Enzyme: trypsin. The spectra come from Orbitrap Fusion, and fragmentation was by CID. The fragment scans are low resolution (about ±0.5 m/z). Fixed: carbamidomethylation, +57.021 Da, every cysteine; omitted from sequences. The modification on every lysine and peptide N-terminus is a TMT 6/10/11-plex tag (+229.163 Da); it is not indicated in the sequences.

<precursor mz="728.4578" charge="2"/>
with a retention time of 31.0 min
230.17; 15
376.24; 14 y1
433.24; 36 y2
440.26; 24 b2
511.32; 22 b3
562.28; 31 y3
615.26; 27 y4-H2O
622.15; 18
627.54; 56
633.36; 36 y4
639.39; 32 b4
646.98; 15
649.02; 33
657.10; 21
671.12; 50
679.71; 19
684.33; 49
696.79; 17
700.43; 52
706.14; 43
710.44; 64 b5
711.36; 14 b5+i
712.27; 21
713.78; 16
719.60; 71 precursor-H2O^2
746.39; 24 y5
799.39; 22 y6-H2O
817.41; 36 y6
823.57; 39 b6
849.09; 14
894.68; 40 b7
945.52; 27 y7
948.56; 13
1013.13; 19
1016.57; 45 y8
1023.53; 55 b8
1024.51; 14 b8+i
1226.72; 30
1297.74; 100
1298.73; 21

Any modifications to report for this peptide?
None.

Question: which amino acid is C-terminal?
Lysine [K].

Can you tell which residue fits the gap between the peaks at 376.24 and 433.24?
Taking the difference yields 57.00, in agreement with glycine (G), residue mass 57.02.

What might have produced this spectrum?
PIAQALAEGK - firm, 99%

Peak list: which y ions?
y1, y2, y3, y4, y5, y6, y7 and y8.